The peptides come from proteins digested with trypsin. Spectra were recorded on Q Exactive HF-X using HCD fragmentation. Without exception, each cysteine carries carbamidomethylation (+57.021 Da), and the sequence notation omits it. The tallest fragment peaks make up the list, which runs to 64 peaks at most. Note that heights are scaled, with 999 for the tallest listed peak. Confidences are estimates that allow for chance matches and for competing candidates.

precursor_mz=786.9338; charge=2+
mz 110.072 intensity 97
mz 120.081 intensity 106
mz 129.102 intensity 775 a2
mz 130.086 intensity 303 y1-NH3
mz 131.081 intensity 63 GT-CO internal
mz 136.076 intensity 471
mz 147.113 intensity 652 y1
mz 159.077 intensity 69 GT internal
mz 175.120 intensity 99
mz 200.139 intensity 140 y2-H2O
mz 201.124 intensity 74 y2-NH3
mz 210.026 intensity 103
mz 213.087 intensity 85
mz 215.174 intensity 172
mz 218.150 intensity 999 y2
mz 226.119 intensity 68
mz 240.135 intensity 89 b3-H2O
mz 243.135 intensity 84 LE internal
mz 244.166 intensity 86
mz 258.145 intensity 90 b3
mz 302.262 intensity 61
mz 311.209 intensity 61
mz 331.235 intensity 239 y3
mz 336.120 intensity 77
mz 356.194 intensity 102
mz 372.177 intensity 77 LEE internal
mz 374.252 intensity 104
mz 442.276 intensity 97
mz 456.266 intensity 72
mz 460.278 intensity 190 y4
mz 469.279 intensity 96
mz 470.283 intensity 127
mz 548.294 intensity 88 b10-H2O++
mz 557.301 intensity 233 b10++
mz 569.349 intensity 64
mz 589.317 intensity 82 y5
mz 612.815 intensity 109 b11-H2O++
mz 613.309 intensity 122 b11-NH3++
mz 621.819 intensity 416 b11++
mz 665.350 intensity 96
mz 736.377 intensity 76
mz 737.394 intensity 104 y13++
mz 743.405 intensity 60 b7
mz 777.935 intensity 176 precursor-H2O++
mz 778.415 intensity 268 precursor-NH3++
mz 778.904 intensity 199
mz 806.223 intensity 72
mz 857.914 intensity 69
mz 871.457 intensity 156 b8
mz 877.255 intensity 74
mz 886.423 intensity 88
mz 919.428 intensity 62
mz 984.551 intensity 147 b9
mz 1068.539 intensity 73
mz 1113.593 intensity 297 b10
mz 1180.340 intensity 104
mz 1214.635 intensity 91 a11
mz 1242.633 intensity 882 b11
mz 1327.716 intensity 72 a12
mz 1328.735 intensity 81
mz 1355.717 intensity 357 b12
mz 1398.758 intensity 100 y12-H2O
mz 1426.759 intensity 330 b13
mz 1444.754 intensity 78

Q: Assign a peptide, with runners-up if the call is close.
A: VGTVTREQLEEIAK
Est. probability: 0.99
Next best: none

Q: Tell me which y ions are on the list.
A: y1, y2, y3, y4, y5 and y13.

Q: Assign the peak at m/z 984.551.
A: It is b9 at m/z 984.551: the first 9 residues (VGTVTREQL), charge 1+.

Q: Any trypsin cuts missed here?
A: Missed cleavage count: 1; located after R6.

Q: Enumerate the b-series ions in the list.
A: b3, b7, b8, b9, b10, b11, b12 and b13.